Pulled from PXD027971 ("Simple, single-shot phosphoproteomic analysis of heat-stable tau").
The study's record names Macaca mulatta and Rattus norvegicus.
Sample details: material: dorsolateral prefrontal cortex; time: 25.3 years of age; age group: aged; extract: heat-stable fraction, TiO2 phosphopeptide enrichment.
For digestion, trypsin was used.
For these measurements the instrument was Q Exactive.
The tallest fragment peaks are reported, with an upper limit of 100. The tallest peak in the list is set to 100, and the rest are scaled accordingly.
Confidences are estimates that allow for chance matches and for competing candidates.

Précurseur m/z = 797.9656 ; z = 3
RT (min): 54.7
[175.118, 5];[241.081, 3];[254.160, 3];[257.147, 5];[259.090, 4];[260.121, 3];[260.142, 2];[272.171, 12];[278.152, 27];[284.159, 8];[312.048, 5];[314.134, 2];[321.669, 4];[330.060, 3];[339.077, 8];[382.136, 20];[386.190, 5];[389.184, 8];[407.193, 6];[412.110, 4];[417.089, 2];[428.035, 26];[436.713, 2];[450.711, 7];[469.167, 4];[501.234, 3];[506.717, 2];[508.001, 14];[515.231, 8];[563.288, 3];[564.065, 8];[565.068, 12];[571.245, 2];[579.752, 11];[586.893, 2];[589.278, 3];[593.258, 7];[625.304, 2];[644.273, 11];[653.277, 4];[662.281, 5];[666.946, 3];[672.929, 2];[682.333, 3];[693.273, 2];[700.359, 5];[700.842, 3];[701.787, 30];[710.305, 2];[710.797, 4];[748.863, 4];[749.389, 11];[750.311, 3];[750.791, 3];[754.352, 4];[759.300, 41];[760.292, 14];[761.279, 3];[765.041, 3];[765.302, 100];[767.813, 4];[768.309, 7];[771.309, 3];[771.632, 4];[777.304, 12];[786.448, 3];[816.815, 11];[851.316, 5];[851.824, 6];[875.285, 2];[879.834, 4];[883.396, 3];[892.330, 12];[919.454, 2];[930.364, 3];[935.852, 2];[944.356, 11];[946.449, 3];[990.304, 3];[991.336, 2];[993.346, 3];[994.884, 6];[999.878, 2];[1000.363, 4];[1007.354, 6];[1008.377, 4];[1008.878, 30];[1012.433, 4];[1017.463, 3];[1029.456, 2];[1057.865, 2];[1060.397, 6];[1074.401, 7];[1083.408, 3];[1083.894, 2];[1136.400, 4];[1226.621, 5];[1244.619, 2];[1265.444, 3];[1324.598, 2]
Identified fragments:
765.302	p-98(3+)
759.300	b12(2+)
1008.878	b17-98(2+)
701.787	b11(2+)
278.152	y2
777.304	y7-98
892.330	y8-98
944.356	b16-98(2+)
644.273	b10(2+)
816.815	b13(2+)
579.752	b9(2+)
515.231	b8(2+)
389.184	y3-18
450.711	b7(2+)
1074.401	b18-98(2+)
593.258	y5
851.824	b14-98(2+) M+1
1007.354	y9-98
407.193	y3
386.190	b6(2+)
851.316	b14-98(2+)
662.281	y6-98
257.147	b4(2+)
879.834	b15-98(2+)
321.669	b5(2+)
1012.433	b8-17
1136.400	y10-98
754.352	b6-17
259.090	EE internal
990.304	y8
1265.444	y11-98
750.791	b12-17(2+)
241.081	EE-18 internal
993.346	b16(2+)
875.285	y7
260.142	y2-18
1057.865	b17(2+)
506.717	b8-17(2+)
571.245	b9-17(2+)
625.304	b5-17
1029.456	b8
693.273	b11-17(2+)
Candidate sequences:
1. RRAEEEEEEEDDDS(+79.97)GEEMK [confident]
Modified residues: phosphorylation on S14; Formula: C88H139N26O48PS; Calculated monoisotopic mass: 2390.8693 Da; Precursor error: +2.4 ppm; Matched intensity: 60%; Bonds covered: 13 of 18; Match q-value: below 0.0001; Order not fixed by the main ion series: R1-E4, G15-E16, M18-K19